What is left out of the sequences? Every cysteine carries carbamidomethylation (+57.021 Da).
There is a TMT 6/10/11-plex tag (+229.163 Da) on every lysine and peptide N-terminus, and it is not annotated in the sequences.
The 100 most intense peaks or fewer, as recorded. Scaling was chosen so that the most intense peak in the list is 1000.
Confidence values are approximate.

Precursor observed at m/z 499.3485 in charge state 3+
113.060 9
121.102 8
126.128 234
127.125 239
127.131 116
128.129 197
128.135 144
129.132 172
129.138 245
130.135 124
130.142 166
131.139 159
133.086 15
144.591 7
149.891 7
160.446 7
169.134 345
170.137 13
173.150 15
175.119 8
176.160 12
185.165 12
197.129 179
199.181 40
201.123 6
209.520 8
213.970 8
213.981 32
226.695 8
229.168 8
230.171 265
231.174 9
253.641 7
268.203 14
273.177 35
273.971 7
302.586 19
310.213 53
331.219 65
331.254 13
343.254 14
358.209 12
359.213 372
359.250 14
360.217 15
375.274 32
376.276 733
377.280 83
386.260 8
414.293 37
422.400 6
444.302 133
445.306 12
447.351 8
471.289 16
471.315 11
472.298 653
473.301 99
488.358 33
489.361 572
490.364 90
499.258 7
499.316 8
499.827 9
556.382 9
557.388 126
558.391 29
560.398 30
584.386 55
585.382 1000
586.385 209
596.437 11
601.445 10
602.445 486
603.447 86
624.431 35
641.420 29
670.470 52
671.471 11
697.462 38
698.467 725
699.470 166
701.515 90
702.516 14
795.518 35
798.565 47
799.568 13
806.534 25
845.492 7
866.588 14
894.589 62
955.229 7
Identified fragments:
376.28	y1
489.36	y2
602.45	y3
701.52	y4
798.57	y5
359.21	b1
472.30	b2
585.38	b3
698.47	b4
795.52	b5
894.59	b6
359.25	y1-NH3
331.22	a1
444.30	a2
557.39	a3
670.47	a4
866.59	a6
169.13	PV-CO internal
197.13	PV internal
310.21	LPV internal
230.17	intact tag
126.13	reporter
127.13	reporter
127.13	reporter
128.13	reporter
128.14	reporter
129.13	reporter
129.14	reporter
130.14	reporter
130.14	reporter
131.14	reporter
170.14	PV-CO internal M+1
231.17	intact tag M+1
360.22	b1 M+1
377.28	y1 M+1
445.31	a2 M+1
473.30	b2 M+1
490.36	y2 M+1
558.39	a3 M+1
586.39	b3 M+1
603.45	y3 M+1
671.47	a4 M+1
699.47	b4 M+1
702.52	y4 M+1
799.57	y5 M+1
Suggested sequence: ELLLPVLIK
Confidence: 99%
Not ruled out: -
Mods: only the fixed ones; Monoisotopic mass: 1495.0155 Da; Explained intensity: 92%; Source protein: Titin (Ttn, A2ASS6); Organism: Mus musculus; Neutral mass: 1495.024 Da

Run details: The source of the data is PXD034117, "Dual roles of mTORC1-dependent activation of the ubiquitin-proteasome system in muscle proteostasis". The analysed material came from Mus musculus. The sample: material: skeletal muscle. The digest was prepared with trypsin. Spectra were acquired on Q Exactive HF.